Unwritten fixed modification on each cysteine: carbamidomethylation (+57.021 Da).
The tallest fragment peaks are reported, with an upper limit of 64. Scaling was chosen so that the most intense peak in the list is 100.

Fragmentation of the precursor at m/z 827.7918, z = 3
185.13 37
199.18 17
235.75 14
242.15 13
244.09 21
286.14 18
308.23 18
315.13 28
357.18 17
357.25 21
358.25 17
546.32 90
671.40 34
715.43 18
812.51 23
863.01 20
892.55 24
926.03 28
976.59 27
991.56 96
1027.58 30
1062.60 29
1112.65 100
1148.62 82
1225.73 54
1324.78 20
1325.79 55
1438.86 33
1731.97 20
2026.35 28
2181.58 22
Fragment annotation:
357.25	y3+
1112.65	y10+
1225.73	y11+
1324.78	y12+
926.03	y17++
991.56	y18++
1062.60	y20++
1148.62	y22++
185.13	b2+
242.15	b3+
357.18	b4+
244.09	int(QD)
286.14	int(IGD)
315.13	int(GDAA)
1325.79	y12+ M+1
Match: AIGDAAMQDGLLVLHYGLVVSPLK with an M+1 precursor
Certainty: 90%
Chemical formula: C113H186N28O32S; Intensity explained: 59%; Backbone bonds with an ion: 9 of 23; Protein match: Polycomb group RING finger protein 6 (PCGF6, Q9BYE7); Protein's organism: Homo sapiens; Order taken from the database: A1-I2, Q8-L12, H15-S21, P22-K24

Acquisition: Source species: Homo sapiens. Conditions of this sample: strain: U2OS; treatment: untreated; time: 0 h; extract: His10-SUMO-2 conjugate purification (denaturing). Protease for the digest: trypsin. MS2 fragmentation method: HCD.